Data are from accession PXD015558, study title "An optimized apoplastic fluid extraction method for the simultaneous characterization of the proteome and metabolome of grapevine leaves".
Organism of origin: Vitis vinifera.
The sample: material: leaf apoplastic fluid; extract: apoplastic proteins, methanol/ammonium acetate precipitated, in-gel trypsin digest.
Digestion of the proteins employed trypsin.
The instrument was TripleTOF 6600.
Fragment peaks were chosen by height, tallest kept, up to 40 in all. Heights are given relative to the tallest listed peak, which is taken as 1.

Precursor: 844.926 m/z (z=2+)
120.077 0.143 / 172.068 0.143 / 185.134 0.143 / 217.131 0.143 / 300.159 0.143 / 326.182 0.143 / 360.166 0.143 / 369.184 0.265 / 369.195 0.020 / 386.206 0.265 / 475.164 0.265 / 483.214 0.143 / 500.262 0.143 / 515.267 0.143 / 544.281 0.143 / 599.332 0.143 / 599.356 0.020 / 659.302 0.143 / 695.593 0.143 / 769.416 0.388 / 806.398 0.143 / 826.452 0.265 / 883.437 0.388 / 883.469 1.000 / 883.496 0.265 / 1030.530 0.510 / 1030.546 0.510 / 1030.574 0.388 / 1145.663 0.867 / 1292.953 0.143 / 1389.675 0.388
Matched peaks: 386.206 [y3 +PNR], 500.262 [y4 +N], 599.332 [y5 +V], 769.416 [y7 +GI], 826.452 [y8 +G], 883.469 [y9 +G], 1030.546 [y10 +F], 1389.675 [y13 +PFD], 185.134 [b2 +LA], 300.159 [b3 +D], 544.281 [b5 +PF], 659.302 [b6 +D], 806.398 [b7 +F], 369.184 [y3-NH3], 483.214 [y4-NH3]
Interpretation: LADPFDFGGGIVNPNR (prob. 0.99)
Modified residues: none | Theoretical neutral mass: 1687.8318 Da | Explained intensity: 52% | Bonds covered: 10 of 15 | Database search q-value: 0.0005 | Observed mass: 1687.837 Da | Stretches of unproven order: L1-A2, P4-F5, G10-I11, P14-R16